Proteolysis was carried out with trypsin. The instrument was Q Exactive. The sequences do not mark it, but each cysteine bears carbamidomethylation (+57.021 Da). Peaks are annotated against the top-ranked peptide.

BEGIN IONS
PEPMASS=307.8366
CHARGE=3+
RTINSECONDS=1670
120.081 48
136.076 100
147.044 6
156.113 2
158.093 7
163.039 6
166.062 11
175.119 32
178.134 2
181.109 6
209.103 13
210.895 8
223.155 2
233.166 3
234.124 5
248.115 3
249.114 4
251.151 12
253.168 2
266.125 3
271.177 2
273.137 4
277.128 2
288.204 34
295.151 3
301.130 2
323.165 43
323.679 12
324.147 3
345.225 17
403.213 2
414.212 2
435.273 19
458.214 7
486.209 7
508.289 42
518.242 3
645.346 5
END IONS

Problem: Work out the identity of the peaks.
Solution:
mz,ion
136.08,imm. Y
508.29,y4
288.20,y2
175.12,y1
345.23,y3
251.15,IH internal
158.09,y1-NH3
645.35,y5
273.14,HY-CO internal
223.16,IH-CO internal
271.18,y2-NH3
301.13,HY internal
414.21,b3

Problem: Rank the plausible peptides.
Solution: YIHYGIR
P(correct): 99%
Runners-up: -

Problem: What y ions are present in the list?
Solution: y1, y2, y3, y4 and y5.